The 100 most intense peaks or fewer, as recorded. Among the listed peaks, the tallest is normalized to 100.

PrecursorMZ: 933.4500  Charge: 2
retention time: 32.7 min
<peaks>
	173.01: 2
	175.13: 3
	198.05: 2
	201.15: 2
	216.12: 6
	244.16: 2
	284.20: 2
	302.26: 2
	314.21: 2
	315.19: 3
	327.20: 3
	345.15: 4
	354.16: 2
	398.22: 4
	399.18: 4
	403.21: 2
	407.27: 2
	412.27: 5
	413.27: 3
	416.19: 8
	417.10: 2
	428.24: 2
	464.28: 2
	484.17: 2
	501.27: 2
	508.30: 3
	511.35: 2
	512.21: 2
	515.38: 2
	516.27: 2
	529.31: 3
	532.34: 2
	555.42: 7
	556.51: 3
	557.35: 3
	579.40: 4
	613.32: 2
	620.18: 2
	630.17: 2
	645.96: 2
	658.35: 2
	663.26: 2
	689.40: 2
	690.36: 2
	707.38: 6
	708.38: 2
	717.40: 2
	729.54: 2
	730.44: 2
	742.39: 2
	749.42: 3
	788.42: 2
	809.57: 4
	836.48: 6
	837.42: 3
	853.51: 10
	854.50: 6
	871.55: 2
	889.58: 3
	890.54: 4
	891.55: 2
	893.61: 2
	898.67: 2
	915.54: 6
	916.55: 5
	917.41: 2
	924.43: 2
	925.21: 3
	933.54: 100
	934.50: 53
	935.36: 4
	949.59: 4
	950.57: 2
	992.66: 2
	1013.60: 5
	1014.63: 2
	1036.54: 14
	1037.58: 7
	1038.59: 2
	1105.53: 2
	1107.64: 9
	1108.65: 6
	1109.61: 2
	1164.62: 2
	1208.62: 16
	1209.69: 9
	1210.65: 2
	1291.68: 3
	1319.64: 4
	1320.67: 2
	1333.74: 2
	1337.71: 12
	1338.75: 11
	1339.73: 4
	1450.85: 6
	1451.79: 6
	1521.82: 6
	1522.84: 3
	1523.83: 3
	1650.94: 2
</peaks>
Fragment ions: {"1208.62": "y11", "1036.54": "y9", "1337.71": "y12", "1338.75": "y12 isotope", "1209.69": "y11 isotope", "1107.64": "y10", "416.19": "b4", "1037.58": "y9 isotope", "707.38": "y6", "836.48": "y7", "1521.82": "y14", "1450.85": "y13", "216.12": "b2", "1451.79": "y13 isotope", "1108.65": "y10 isotope", "1013.60": "b10-NH3", "398.22": "b4-H2O", "345.15": "b3", "949.59": "y8", "579.40": "y5", "1319.64": "y12-H2O", "1522.84": "y14 isotope", "837.42": "y7 isotope", "175.13": "y1", "508.30": "y4", "327.20": "b3-H2O", "529.31": "b5", "1014.63": "b10-NH3 isotope", "708.38": "y6 isotope", "690.36": "y6-NH3", "950.57": "y8 isotope", "417.10": "b4 isotope", "742.39": "b7-NH3", "689.40": "y6-H2O", "1650.94": "y15", "511.35": "b5-H2O", "198.05": "b2-H2O", "658.35": "b6", "924.43": "precursor-H2O 2+", "407.27": "y3", "501.27": "a5"}
Possible identities:
#1 NTEALETASLEQATMTR, 99%
Modified residues: none | Matched intensity: 39% | Cleavages seen: 14 of 16 | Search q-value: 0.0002

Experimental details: Sample details: organism: enrichment culture (Acetobacterium wieringae and Comamonas sp.); material: cells; medium: H2/bicarbonate minimal medium; treatment: no isoprene; time: 10 days. Peptides were produced with trypsin as the protease. Fragmentation was carried out by HCD, with Orbitrap Fusion Lumos as the instrument. Fragment tolerance: 0.5 m/z.